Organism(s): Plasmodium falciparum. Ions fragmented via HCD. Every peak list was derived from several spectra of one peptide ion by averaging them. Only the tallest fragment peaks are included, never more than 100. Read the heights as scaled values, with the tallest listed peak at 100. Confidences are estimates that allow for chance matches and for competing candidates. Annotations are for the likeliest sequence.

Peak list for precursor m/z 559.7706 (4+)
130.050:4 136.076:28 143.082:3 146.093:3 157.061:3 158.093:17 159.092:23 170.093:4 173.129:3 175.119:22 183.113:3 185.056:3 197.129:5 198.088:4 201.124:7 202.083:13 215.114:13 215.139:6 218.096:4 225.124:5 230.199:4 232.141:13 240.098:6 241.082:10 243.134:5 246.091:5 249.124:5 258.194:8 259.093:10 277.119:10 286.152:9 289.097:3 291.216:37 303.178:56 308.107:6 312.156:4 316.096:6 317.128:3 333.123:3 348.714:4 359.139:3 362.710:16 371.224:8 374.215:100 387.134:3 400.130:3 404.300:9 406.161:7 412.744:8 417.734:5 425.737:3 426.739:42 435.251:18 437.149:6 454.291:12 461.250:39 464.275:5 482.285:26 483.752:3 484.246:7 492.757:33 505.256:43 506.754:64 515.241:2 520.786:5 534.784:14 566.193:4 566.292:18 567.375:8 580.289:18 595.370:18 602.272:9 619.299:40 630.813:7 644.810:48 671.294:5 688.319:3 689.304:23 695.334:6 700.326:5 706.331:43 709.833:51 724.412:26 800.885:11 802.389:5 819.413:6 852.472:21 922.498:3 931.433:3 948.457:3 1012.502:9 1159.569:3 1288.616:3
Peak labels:
* 175.119 = y1
* 232.141 = y2
* 303.178 = y3
* 374.215 = y4
* 505.256 = y5
* 619.299 = y6
* 706.331 = y7
* 819.413 = y8
* 948.457 = y9
* 258.194 = b1
* 482.285 = b3
* 595.370 = b4
* 724.412 = b5
* 362.710 = b5(2+)
* 852.472 = b6
* 426.739 = b6(2+)
* 1012.502 = b7
* 506.754 = b7(2+)
* 1159.569 = b8
* 580.289 = b8(2+)
* 1288.616 = b9
* 644.810 = b9(2+)
* 158.093 = y1-NH3
* 215.114 = y2-NH3
* 286.152 = y3-NH3
* 602.272 = y6-NH3
* 688.319 = y7-H2O
* 689.304 = y7-NH3
* 802.389 = y8-NH3
* 931.433 = y9-NH3
* 464.275 = b3-H2O
* 417.734 = b6-H2O(2+)
* 700.326 = b10-H2O(2+)
* 230.199 = a1
* 454.291 = a3
* 567.375 = a4
* 143.082 = int(AA)
* 173.129 = int(LS-CO)
* 183.113 = int(LS-H2O)
* 201.124 = int(LS)
* 202.083 = int(SN)
* 215.139 = int(LE-CO)
* 218.096 = int(NM-CO)
* 225.124 = int(LE-H2O)
* 241.082 = int(EE-H2O)
* 243.134 = int(LE)
* 246.091 = int(NM)
* 249.124 = int(FE-CO)
* 259.093 = int(EE)
* 277.119 = int(FE)
* 289.097 = int(QC[+57.0215])
* 308.107 = int(C[+57.0215]F)
* 317.128 = int(NMA)
* 333.123 = int(SNM)
* 406.161 = int(FEE)
* 437.149 = int(C[+57.0215]FE)
* 566.193 = int(C[+57.0215]FEE)
Top hit: [+144.1021]-ISHLEQC[+57.0215]FEELSNMAAGR
Conf.: very strong, 99%
Also possible: none close